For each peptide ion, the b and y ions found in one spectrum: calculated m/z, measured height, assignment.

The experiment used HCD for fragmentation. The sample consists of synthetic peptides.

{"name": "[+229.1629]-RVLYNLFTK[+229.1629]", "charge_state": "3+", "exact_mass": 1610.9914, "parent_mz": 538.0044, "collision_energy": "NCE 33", "Mz": [193.639, 239.165, 243.174, 299.716, 312.700, 376.276, 381.247, 386.271, 438.269, 477.323, 494.811, 568.345, 598.424, 618.869, 624.392, 737.476, 761.487, 851.519, 875.530, 988.614], "I": [4, 2, 2, 4, 5, 35, 8, 1, 62, 100, 67, 39, 2, 7, 54, 9, 2, 3, 9, 6], "ion": ["b1(2+)", "y2(2+)", "b2(2+)", "b3(2+)", "y3(2+)", "y1", "b4(2+)", "b1", "b5(2+)", "y2", "b6(2+)", "b7(2+)", "b3", "b8(2+)", "y3", "y4", "b4", "y5", "b5", "b6"]}

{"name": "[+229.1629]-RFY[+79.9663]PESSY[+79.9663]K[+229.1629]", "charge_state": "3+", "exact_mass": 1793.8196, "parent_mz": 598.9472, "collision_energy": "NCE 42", "Mz": [193.639, 267.173, 353.672, 376.276, 386.271, 388.688, 437.215, 501.736, 510.236, 533.340, 545.252, 588.768, 619.305, 706.337, 710.283, 776.369, 793.369, 1002.465, 1019.465], "I": [68, 56, 25, 100, 44, 79, 23, 57, 7, 18, 11, 4, 44, 37, 2, 24, 37, 10, 10], "ion": ["b1(2+)", "b2(2+)", "y3(2+)", "y1", "b1", "b3(2+)", "b4(2+)", "b5(2+)", "y6(2+)", "b2", "b6(2+)", "b7(2+)", "y2", "y3", "b8(2+)", "b3", "y4", "b5", "y6"]}

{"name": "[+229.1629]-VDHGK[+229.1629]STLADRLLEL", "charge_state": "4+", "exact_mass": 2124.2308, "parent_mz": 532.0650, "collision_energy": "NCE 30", "Mz": [132.102, 291.166, 319.677, 332.539, 361.550, 395.233, 432.927, 444.266, 498.306, 584.677, 622.372, 665.386, 758.441, 772.964, 829.478, 942.562], "I": [30, 30, 20, 40, 30, 20, 10, 30, 10, 10, 50, 100, 10, 30, 50, 20], "ion": ["y1", "b3(2+)", "b4(2+)", "b5(3+)", "b6(3+)", "b7(3+)", "b8(3+)", "b2", "b5(2+)", "b12(3+)", "b13(3+)", "b14(3+)", "y6", "y12(2+)", "y7", "y8"]}

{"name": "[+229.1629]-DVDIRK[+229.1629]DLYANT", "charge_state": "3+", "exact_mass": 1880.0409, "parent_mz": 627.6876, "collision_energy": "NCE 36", "Mz": [120.066, 234.108, 345.197, 444.266, 559.292, 650.885, 661.885, 768.933, 788.959, 824.477, 881.499], "I": [2, 2, 9, 4, 100, 4, 92, 3, 2, 1, 1], "ion": ["y1", "y2", "b1", "b2", "b3", "b7(2+)", "y9(2+)", "y11(2+)", "b9(2+)", "b10(2+)", "b11(2+)"]}

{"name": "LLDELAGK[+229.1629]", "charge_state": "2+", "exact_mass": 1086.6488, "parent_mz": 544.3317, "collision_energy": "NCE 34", "Mz": [227.175, 342.202, 376.276, 433.297, 471.245, 504.334, 617.418, 746.461, 861.488, 974.572], "I": [16, 19, 12, 73, 14, 100, 34, 11, 35, 2], "ion": ["b2", "b3", "y1", "y2", "b4", "y3", "y4", "y5", "y6", "y7"]}

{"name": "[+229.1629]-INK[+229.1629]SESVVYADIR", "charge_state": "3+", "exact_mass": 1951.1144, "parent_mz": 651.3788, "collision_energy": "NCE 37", "Mz": [175.119, 288.203, 343.254, 407.781, 451.297, 457.297, 515.818, 559.335, 608.869, 637.330, 658.403, 736.399, 739.935, 775.453, 805.441, 832.967, 889.509, 922.499, 1117.662, 1138.574, 1216.730], "I": [18, 100, 5, 2, 2, 2, 9, 19, 26, 2, 27, 2, 8, 4, 5, 46, 2, 3, 1, 2, 2], "ion": ["y1", "y2", "b1", "b3(2+)", "b4(2+)", "b2", "b5(2+)", "b6(2+)", "b7(2+)", "y5", "b8(2+)", "y6", "b9(2+)", "b10(2+)", "y12(2+)", "b11(2+)", "b12(2+)", "y8", "b6", "y10", "b7"]}

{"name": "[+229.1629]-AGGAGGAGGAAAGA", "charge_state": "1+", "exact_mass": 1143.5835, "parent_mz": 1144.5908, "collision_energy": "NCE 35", "Mz": [301.207, 358.229, 415.250, 486.287, 543.309, 600.330, 671.367, 728.389, 785.410, 856.447, 927.485, 998.522, 1055.543], "I": [39, 24, 46, 57, 41, 64, 56, 43, 99, 100, 82, 32, 13], "ion": ["b1", "b2", "b3", "b4", "b5", "b6", "b7", "b8", "b9", "b10", "b11", "b12", "b13"]}